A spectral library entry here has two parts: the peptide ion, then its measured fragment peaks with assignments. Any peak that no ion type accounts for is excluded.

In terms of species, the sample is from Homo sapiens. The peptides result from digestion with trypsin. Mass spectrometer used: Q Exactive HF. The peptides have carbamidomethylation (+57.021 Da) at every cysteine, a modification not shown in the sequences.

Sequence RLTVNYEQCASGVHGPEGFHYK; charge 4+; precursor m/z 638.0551
147.11   201 = y1 / 201.12   45 = int(TV) / 265.12   41 = int(YE-CO) / 293.11   82 = int(YE) / 301.13   42 = int(HY) / 310.18   230 = y2 /
371.24   199 = b3 / 442.31   97 = a4 / 447.23   114 = y3 / 470.31   265 = b4 / 536.25   79 = y9++ / 556.36   90 = a5 /
584.35   1000 = b5 / 651.31   82 = y5 / 657.81   98 = y12++ / 693.33   95 = y13++ / 719.42   325 = a6 / 747.41   434 = b6 /
773.34   107 = y14++ / 773.84   120 = y14++ 13C / 828.88   112 = y15-NH3++ / 848.46   192 = a7 / 859.43   42 = b7-NH3 / 876.46   334 = b7 /
934.44   384 = y8 / 987.48   156 = b8-NH3 / 1004.51   119 = b8 / 1071.50   210 = y9
P(correct): 99%

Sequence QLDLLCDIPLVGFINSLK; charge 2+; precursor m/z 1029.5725
147.11   53 = y1 / 183.15   48 = int(IP-CO) / 201.12   52 = int(SL) / 211.14   86 = int(IP) / 214.15   143 = a2 / 224.14   41 = b2-H2O /
225.12   82 = b2-NH3 / 229.12   66 = int(LD) / 242.15   156 = b2 / 276.06   70 = int(CD) / 310.21   57 = int(PLV) / 326.17   38 = int(DIP) /
339.17   179 = b3-H2O / 340.15   122 = b3-NH3 / 342.20   131 = int(LDL) / 347.23   57 = y3 / 357.18   309 = b3 / 389.15   167 = int(LCD) /
442.26   45 = a4 / 452.25   119 = b4-H2O / 453.23   297 = b4-NH3 / 455.29   36 = int(LDLL) / 461.27   166 = y4 / 470.26   197 = b4 /
502.23   68 = int(DLLC) / 565.33   51 = b5-H2O / 566.32   162 = b5-NH3 / 574.35   137 = y5 / 583.34   83 = b5 / 721.43   67 = y6 /
778.45   364 = y7 / 840.39   122 = b7-H2O / 858.40   73 = b7 / 877.51   110 = y8 / 953.47   46 = b8-H2O / 1070.63   71 = y10-NH3 /
1087.65   1000 = y10 / 1200.73   141 = y11 / 1315.76   107 = y12 / 1475.79   277 = y13 / 1588.87   120 = y14 / 1816.97   37 = y16
P(correct): 99%

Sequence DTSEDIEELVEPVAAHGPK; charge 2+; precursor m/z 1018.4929
189.09   87 = a2 / 199.07   92 = b2-H2O / 201.12   72 = int(DI-CO) / 217.08   210 = b2 / 229.12   70 = int(DI) / 243.13   117 = int(IE) /
244.16   94 = y2 / 245.08   52 = int(ED) / 259.09   70 = int(EE) / 286.10   164 = b3-H2O / 301.19   190 = y3 / 314.10   56 = int(SED-H2O) /
332.11   393 = int(SED) / 358.16   60 = int(EDI) / 372.17   112 = int(IEE) / 415.14   126 = b4-H2O / 433.15   136 = b4 / 438.24   391 = y4 /
445.19   84 = int(SEDI) / 476.26   80 = int(PVAAH) / 487.20   102 = int(EDIE) / 509.28   163 = y5 / 530.17   145 = b5-H2O / 533.28   80 = int(PVAAHG) /
548.18   410 = b5 / 580.32   226 = y6 / 633.27   70 = a6 / 643.26   116 = b6-H2O / 661.27   205 = b6 / 772.30   78 = b7-H2O /
776.44   1000 = y8 / 790.31   101 = b7 / 887.47   218 = y9-H2O / 901.34   97 = b8-H2O / 905.48   646 = y9 / 919.35   166 = b8 /
1004.55   706 = y10 / 1014.42   52 = b9-H2O / 1032.43   77 = b9 / 1117.63   442 = y11 / 1228.66   83 = y12-H2O / 1246.68   406 = y12 /
1357.72   92 = y13-H2O / 1358.69   59 = y13-NH3 / 1375.72   527 = y13 / 1488.79   99 = y14 / 1603.81   65 = y15
P(correct): 99%

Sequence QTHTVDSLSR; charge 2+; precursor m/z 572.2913
158.09   79 = y1-NH3 / 175.12   321 = y1 / 202.12   33 = a2 / 212.10   297 = b2-H2O / 239.11   238 = int(TH) / 245.12   73 = y2-NH3 /
349.16   40 = b3-H2O / 350.14   249 = b3-NH3 / 367.17   57 = b3 / 448.73   179 = y8-H2O++ / 451.19   249 = b4-NH3 / 457.74   56 = y8++ /
462.27   787 = y4 / 563.28   177 = p-H2O++ / 577.29   431 = y5 / 664.30   62 = b6-H2O / 676.36   672 = y6 / 759.39   78 = y7-H2O /
777.41   1000 = y7 / 896.45   70 = y8-H2O / 914.47   552 = y8
P(correct): 99%